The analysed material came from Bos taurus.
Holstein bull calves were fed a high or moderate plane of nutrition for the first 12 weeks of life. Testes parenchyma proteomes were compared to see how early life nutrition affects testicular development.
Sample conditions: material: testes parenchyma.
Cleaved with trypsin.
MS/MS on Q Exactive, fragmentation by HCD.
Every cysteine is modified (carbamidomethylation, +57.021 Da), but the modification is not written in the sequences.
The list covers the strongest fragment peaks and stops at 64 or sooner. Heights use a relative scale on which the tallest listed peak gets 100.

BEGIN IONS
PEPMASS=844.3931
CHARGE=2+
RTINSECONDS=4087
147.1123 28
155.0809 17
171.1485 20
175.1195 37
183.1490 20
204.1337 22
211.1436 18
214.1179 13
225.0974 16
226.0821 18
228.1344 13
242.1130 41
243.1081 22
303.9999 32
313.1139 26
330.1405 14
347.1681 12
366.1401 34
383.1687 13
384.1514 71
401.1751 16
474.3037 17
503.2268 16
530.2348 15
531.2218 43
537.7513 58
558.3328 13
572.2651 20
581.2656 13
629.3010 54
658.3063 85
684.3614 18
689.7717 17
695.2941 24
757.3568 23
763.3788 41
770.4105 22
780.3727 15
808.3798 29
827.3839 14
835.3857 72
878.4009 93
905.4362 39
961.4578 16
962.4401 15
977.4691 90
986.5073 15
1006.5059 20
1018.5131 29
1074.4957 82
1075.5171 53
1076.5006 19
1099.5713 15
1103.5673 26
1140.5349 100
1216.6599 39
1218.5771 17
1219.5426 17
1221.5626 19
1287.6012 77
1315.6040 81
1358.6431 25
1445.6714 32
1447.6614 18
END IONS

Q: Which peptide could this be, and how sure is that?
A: QNSAFYVDCESLVR 0.99

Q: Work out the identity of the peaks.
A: y1 +R = 175.1195, y4 +SLV = 474.3037, y6 +CE = 763.3788, y7 +D = 878.4009, y8 +V = 977.4691, y9 +Y = 1140.5349, y10 +F = 1287.6012, y11 +A = 1358.6431, y12 +S = 1445.6714, b2 +QN = 243.1081, b3 +S = 330.1405, b4 +A = 401.1751, b2-H2O = 225.0974, b2-NH3 = 226.0821, b3-NH3 = 313.1139, b4-H2O = 383.1687, b4-NH3 = 384.1514, b5-H2O = 530.2348, b5-NH3 = 531.2218, parent-H2O++ = 835.3857

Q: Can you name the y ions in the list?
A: y1, y4, y6, y7, y8, y9, y10, y11 and y12.